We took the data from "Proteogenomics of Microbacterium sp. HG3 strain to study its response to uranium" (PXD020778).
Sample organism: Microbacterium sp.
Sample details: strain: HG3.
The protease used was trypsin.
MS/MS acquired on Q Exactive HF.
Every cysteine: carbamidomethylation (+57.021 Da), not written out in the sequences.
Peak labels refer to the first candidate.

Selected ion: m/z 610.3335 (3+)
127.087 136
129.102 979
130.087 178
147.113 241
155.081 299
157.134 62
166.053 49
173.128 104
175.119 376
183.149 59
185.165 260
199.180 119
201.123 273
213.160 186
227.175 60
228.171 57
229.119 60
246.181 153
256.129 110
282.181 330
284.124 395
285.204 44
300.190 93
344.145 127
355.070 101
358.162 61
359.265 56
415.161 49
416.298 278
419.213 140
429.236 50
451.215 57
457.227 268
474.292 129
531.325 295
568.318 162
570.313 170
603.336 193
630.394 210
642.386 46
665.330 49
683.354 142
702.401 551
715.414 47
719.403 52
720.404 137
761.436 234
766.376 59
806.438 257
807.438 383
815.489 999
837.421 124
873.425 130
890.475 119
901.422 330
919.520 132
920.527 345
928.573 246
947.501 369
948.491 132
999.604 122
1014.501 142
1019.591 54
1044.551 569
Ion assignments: 815.489 (y7) | 129.102 (y1-H2O) | 702.401 (y6) | 284.124 (internal PAD) | 901.422 (b8) | 457.227 (internal IVED) | 928.573 (y8) | 147.113 (y1) | 603.336 (y5) | 130.087 (y1-NH3) | 568.318 (b5) | 246.181 (y2) | 683.354 (b6) | 1014.501 (b9) | 873.425 (a8) | 474.292 (y4) | 344.145 (internal VED) | 837.421 (b8-CH4SO) | 999.604 (y9) | 358.162 (internal EDL) | 228.171 (y2-H2O) | 451.215 (b8++) | 359.265 (y3) | 665.330 (b6-H2O) | 285.204 (b2)
Leading candidate: RKPADDM[+15.9949]AIIVEDLVK (very high)
Error: +1.2 ppm | Backbone bonds with an ion: 12 of 15 | Neutral mass: 1827.979 Da | Stretches of unproven order: R1-K2, P3-D5